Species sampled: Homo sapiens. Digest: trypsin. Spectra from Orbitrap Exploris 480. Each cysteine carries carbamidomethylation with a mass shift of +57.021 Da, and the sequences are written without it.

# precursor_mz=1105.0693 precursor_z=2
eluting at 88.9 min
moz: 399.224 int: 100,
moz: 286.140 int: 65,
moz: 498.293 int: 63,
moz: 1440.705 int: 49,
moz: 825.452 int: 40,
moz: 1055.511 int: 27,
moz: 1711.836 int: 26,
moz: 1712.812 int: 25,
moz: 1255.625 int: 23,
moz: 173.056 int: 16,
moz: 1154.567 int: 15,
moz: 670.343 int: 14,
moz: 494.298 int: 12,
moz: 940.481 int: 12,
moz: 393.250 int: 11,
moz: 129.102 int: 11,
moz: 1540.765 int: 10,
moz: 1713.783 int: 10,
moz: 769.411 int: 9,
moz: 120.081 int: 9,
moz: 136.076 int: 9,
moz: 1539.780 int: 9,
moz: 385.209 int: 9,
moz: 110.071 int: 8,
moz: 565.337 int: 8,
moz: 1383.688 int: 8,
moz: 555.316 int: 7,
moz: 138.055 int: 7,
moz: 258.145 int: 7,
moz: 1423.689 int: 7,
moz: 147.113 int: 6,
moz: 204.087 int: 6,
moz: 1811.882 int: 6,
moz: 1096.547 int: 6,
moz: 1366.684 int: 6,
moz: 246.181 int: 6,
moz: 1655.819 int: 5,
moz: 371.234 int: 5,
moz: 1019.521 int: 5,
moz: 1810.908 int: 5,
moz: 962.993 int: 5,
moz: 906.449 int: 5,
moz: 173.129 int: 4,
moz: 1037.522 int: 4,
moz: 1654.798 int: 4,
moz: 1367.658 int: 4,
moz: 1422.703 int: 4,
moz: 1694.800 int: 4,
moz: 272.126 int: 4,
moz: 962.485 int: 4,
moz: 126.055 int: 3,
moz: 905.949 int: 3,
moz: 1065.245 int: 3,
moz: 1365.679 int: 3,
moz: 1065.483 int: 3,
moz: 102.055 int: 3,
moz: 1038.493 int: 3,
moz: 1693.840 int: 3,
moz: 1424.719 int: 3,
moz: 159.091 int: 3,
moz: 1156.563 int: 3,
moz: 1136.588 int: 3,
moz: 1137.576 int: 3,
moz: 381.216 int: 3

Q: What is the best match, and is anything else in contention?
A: (+43.01)-EILVGDVGQTVDDPYATFVK
Probability correct: 90%

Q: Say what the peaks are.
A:
- b3, 399.224
- b2, 286.140
- b4, 498.293
- y13, 1440.705
- y7, 825.452
- y9, 1055.511
- y16, 1711.836
- y11, 1255.625
- b1, 173.056
- y10, 1154.567
- b6, 670.343
- y4, 494.298
- y8, 940.481
- y3, 393.250
- y1-H2O, 129.102
- b7, 769.411
- F immonium, 120.081
- Y immonium, 136.076
- y14, 1539.780
- internal LVGD, 385.209
- y5, 565.337
- y12, 1383.688
- b5, 555.316
- a2, 258.145
- y13-NH3, 1423.689
- y1, 147.113
- p-NH3++, 1096.547
- y2, 246.181
- a3, 371.234
- y18++ 13C, 962.993
- y17++ 13C, 906.449
- b10-H2O, 1037.522
- y15, 1654.798
- y13-H2O, 1422.703
- y16-NH3, 1694.800
- internal VGD, 272.126
- y18++, 962.485
- y17++, 905.949
- y12-H2O, 1365.679
- E immonium, 102.055
- b11-H2O, 1136.588
- b11-NH3, 1137.576
- b3-H2O, 381.216

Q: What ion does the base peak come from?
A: That's b3 at m/z 399.224, in other words the first 3 residues (EIL), charge 1+.

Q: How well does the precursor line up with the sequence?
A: Against the calculated m/z of 1105.0548, the error is +13.1 ppm.

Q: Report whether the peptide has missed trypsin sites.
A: Missed sites: 0.

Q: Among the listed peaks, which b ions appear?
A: b1, b2, b3, b4, b5, b6 and b7.